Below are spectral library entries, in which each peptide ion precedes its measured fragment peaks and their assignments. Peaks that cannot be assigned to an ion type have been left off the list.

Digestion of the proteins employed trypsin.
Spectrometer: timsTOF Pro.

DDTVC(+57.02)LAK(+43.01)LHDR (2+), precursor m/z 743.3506
1. (332.105,4444) b3
2. (521.243,5817) b9-H2O++
3. (540.282,7076) y4
4. (628.323,9210) y10++
5. (686.267,4415) b6-H2O
6. (711.383,6581) y5
7. (734.836,6286) precursor-NH3++
8. (782.421,9152) y6
9. (1038.501,8361) y8-NH3
10. (1055.535,10000) y8
Confidence: 0.90